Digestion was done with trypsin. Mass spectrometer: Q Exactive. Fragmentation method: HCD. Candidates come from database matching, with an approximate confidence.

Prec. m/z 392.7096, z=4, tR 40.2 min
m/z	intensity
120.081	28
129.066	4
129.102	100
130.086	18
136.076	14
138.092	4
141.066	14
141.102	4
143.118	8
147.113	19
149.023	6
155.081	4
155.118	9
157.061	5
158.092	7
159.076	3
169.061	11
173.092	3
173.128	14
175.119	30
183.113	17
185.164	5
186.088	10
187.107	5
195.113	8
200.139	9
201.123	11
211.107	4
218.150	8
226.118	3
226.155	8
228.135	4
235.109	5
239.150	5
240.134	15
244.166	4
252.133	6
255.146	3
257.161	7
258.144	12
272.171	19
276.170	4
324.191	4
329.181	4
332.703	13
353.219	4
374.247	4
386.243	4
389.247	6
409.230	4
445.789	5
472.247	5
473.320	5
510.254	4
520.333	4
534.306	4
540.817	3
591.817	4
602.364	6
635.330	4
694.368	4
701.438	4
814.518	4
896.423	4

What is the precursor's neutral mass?
Evaluating 4 × (m/z − 1.00728) gives 1566.809 Da.

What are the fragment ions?
y1 (147.11), y2²⁺ (138.09), y3 (374.25), y8²⁺ (534.31), y9²⁺ (591.82), y10²⁺ (635.33), b2 (186.09), y1-H2O (129.10), y1-NH3 (130.09), y2-H2O (257.16), y2-NH3 (258.14), b2-NH3 (169.06), a2 (158.09), imm. F (120.08)

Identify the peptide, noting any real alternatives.
1. ANLSDFDRFKVQK | confident, 99%

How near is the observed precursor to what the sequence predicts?
The deviation from the calculated m/z of 392.7111 is -3.9 ppm.

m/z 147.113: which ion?
The ion y1 accounts for m/z 147.113: the last residue (K), charge 1+.